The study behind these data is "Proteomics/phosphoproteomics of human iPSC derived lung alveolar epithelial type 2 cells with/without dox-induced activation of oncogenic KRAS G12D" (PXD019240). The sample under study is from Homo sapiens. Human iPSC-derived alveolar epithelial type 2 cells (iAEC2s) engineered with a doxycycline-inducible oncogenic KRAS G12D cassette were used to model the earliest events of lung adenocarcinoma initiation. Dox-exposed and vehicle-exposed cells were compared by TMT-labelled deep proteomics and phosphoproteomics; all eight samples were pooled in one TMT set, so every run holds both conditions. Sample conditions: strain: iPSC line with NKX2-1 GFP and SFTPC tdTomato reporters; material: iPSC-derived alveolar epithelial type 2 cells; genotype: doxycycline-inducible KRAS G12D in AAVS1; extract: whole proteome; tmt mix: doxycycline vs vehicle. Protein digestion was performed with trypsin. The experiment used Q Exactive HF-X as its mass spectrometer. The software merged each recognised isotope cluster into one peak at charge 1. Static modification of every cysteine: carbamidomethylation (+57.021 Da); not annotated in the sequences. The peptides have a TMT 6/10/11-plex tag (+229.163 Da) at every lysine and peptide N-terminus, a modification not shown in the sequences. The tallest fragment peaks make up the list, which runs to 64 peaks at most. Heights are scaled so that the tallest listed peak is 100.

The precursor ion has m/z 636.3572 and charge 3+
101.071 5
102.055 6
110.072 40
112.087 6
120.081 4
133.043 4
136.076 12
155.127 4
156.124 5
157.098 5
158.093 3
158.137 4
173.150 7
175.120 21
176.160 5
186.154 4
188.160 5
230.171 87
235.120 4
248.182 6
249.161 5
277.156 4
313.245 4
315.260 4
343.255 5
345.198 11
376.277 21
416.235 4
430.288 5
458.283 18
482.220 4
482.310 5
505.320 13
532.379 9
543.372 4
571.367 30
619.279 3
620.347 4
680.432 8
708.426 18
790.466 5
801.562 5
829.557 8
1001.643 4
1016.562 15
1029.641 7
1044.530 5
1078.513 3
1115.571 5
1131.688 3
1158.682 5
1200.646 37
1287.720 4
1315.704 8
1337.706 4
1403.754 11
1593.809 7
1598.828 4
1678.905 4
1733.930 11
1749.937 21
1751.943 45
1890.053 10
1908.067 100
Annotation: E immonium at 102.055, whole tag at 230.171, a1 at 315.260, b1 at 343.255, y1 at 376.277, y2 at 505.320, y3 at 620.347, a3 at 801.562, b3 at 829.557, a5 at 1001.643, b5 at 1029.641, y7 at 1078.513, b6 at 1158.682, b7 at 1287.720
Top candidate: IKEAEEEDEK
Assignment confidence: fairly high
Modifications: only the fixed ones
Monoisotopic mass: 1906.0504 Da
Precursor error: -0.3 ppm
Bond coverage: 7 of 9
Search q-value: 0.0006
Protein's organism: Homo sapiens